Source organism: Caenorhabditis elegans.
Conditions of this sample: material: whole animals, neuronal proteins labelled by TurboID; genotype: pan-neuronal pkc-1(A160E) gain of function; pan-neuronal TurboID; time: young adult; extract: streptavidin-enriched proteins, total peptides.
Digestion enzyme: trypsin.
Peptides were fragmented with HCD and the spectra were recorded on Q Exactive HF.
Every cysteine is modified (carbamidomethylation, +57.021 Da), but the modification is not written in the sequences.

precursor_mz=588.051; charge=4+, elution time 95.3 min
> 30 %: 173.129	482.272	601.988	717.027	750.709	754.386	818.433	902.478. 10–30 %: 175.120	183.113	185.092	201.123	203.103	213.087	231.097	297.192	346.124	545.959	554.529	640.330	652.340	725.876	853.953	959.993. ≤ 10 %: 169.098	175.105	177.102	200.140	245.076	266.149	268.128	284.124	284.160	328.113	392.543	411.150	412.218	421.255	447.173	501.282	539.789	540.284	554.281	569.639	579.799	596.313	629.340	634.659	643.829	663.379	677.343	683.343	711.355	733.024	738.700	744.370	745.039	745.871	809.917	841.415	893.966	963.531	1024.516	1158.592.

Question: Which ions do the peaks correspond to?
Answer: y1 (175.120), y3 (421.255), y5 (663.379), y8 (963.531), y8++ (482.272), y9++ (539.789), y10+++ (392.543), y11++ (652.340), y12++ (725.876), y13++ (754.386), y14++ (818.433), y14+++ (545.959), y15++ (853.953), y15+++ (569.639), y16++ (902.478), y16+++ (601.988), y17++ (959.993), y17+++ (640.330), y18++ (1024.516), y18+++ (683.343), y19+++ (717.027), y20+++ (750.709), b2 (201.123), y10-NH3 (1158.592), y10-NH3++ (579.799), y11-NH3++ (643.829), y13-NH3++ (745.871), y14-NH3++ (809.917), y16-NH3++ (893.966), b2-H2O (183.113), b3-H2O (284.160), a2 (173.129), int(PA) (169.098), int(DP-CO) (185.092), int(AK) (200.140), int(TT) (203.103), int(DP) (213.087), int(TE) (231.097), int(ED) (245.076), int(DPA) (284.124), int(PAK) (297.192), int(TED-H2O) (328.113), int(TED) (346.124), int(DPAK) (412.218), int(TTED) (447.173), int(PAKGF) (501.282), int(PAKGFQ) (629.340)

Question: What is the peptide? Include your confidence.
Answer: VTTEDPAKGFQPDSGRIEVFR
Assignment confidence: near certain, 99%

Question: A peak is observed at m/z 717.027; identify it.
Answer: The peak at m/z 717.027 comes from y19+++, that is, the last 19 residues (TEDPAKGFQPDSGRIEVFR), charge 3+.

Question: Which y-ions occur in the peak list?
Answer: y1, y3, y5, y8, y9, y10, y11, y12, y13, y14, y15, y16, y17, y18, y19 and y20.

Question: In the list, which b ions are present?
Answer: b2.